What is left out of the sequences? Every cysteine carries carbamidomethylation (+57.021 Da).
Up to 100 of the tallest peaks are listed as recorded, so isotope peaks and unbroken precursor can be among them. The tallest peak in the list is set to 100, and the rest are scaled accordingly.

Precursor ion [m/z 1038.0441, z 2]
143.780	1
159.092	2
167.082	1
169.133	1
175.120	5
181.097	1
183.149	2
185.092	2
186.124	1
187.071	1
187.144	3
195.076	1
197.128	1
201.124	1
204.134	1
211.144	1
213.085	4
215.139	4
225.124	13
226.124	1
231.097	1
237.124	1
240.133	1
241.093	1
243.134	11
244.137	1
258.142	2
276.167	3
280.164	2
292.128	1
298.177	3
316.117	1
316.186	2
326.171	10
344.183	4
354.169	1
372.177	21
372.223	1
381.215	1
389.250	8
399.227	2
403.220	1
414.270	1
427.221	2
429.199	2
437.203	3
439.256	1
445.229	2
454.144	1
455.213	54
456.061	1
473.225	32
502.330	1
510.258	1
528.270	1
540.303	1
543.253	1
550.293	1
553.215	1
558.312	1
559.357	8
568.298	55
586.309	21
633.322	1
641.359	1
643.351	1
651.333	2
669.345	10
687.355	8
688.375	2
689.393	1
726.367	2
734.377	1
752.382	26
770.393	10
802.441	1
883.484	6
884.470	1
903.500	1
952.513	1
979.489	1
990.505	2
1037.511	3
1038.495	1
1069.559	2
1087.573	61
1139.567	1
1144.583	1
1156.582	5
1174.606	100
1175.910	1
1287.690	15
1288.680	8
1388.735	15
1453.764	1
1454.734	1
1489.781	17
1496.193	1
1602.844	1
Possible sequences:
#1 [Acetyl]-SLETLTTISPSTNEGILTR (confidence 0.99)
Modified residues: acetylation on the N-terminus
Formula: C88H151N23O34
Calculated mass: 2074.0794 Da
Precursor mass error: -2.8 ppm
Matched intensity: 82%
Cleavages seen: 14 of 18
Neutral mass: 2074.074 Da
Peaks accounted for: internal SP-H2O = 167.082, y(1) = 175.120, internal SP = 185.092, internal EG = 187.071, internal IS = 201.124, internal ET-H2O = 213.085, a(2) = 215.139, b(2)-H2O = 225.124, internal ET = 231.097, b(2) = 243.134, b(2)+i = 244.137, y(2) = 276.167, internal ISP-H2O = 280.164, internal ISP = 298.177, internal TLT = 316.186, a(3) = 344.183, b(3)-H2O = 354.169, b(3) = 372.177, y(3)-NH3 = 372.223, y(3) = 389.250, internal TTIS = 403.220, a(4) = 445.229, b(4)-H2O = 455.213, b(4) = 473.225, y(4) = 502.330, a(5) = 558.312, y(5) = 559.357, b(5)-H2O = 568.298, b(5) = 586.309, b(6)-H2O = 669.345, b(6) = 687.355, b(7)-H2O = 770.393, y(7) = 802.441, b(8)-H2O = 883.484, y(10)-H2O = 1069.559, y(10) = 1087.573, y(11) = 1174.606, y(12) = 1287.690, y(13) = 1388.735, y(14) = 1489.781

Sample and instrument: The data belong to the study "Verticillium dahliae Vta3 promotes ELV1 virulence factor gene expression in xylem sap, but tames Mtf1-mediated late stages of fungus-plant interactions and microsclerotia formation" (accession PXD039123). Species of origin: Verticillium dahliae JR2. Conditions of this sample: strain: JR2; material: mycelium; medium: potato dextrose medium; time: 5 days growth; extract: GFP-Trap pull-down eluate. Proteolysis: trypsin. Acquired on Q Exactive HF. Where isotope peaks gave a fragment's charge, it was converted to its singly charged m/z.